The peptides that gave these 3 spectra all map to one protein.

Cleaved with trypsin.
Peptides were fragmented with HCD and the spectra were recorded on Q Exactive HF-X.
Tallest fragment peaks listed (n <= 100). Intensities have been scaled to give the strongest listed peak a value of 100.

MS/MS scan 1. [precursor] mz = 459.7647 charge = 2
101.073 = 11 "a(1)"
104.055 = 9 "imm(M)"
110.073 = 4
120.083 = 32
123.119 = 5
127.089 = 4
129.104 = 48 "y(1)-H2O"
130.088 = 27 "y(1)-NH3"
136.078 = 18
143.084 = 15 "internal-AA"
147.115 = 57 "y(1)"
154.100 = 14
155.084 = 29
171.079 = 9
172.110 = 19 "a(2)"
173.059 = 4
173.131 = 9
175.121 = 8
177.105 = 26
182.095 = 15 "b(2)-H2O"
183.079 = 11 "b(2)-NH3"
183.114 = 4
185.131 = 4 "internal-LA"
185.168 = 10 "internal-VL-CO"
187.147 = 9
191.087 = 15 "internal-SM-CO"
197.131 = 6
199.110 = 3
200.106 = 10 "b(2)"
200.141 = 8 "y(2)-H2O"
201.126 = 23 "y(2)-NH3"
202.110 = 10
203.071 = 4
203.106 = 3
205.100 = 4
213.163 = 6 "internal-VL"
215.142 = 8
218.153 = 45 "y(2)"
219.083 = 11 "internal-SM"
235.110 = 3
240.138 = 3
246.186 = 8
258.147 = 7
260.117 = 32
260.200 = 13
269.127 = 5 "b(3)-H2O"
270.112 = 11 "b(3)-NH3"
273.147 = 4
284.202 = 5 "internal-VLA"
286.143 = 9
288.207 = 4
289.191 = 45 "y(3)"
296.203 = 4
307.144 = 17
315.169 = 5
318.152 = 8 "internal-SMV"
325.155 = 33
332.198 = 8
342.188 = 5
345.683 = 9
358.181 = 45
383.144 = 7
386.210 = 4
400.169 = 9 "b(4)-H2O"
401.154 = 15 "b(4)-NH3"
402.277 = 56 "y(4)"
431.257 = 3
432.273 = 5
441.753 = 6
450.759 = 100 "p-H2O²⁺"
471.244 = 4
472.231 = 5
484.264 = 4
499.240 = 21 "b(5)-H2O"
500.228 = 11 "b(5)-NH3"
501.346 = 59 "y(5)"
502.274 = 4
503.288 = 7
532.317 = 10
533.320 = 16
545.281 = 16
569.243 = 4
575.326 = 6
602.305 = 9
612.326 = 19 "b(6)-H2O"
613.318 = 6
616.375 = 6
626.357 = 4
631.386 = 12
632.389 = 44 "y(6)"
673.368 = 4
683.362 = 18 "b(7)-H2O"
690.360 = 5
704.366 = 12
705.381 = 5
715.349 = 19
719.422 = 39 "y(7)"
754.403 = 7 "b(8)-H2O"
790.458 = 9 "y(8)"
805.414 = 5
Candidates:
#1 QASMVLAAK, 99%

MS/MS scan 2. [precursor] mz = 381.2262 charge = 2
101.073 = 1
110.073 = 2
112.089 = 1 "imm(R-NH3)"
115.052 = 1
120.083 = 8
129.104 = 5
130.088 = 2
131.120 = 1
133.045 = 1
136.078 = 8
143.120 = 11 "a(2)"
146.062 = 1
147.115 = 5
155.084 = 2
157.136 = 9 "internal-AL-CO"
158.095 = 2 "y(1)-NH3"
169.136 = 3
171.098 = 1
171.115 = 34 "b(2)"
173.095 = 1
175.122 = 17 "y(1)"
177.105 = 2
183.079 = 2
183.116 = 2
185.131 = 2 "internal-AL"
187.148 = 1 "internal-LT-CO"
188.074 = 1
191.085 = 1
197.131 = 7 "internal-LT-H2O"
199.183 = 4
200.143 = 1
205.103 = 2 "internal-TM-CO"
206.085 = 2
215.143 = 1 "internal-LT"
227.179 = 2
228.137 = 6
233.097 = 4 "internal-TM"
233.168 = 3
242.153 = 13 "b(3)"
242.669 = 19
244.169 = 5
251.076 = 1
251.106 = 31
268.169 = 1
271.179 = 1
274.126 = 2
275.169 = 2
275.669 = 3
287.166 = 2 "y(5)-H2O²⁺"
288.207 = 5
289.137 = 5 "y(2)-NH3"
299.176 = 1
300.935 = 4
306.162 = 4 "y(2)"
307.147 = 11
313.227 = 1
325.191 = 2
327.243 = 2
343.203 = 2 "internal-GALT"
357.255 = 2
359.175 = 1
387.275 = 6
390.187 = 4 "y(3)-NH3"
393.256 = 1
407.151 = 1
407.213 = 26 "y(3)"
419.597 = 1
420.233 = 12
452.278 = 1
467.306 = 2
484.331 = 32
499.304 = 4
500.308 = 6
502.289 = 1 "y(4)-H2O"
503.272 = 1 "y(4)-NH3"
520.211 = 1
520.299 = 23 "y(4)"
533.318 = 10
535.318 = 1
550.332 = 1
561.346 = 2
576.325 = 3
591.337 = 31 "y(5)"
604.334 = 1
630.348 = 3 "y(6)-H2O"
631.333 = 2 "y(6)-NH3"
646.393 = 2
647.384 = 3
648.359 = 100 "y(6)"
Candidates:
#1 LGALTMR, 99%

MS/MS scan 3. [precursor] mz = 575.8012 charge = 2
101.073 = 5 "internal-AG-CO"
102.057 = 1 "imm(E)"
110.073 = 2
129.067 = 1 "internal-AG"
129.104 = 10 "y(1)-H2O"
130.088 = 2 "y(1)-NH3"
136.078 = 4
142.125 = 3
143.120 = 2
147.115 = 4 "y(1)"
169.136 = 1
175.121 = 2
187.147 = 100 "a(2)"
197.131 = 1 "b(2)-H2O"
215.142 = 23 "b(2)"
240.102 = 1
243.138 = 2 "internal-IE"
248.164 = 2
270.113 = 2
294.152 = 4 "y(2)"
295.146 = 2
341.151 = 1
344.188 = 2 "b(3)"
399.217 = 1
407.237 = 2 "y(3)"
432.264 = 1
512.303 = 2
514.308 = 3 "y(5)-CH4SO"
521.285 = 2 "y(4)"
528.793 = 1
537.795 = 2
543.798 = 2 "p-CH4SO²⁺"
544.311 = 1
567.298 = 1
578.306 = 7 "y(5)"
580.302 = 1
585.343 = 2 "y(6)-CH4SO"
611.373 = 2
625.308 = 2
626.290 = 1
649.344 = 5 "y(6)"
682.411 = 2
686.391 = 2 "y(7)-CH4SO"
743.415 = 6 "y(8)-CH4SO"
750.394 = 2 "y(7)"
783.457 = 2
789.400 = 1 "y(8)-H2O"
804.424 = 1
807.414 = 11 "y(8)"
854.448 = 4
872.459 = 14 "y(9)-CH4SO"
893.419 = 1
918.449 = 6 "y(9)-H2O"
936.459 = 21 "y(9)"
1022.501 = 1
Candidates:
#1 TIEGTAGNLM(ox)K, 99%

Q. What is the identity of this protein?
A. Phosphate acyltransferase (plsX, A0A1D2LY31, Brochothrix thermosphacta).

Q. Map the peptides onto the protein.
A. QASMVLAAK (76-84), TIEGTAGNLMK (233-243), LGALTMR (257-263).

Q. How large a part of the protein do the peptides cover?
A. The sequence coverage is 27 of 336 residues, equal to 8%.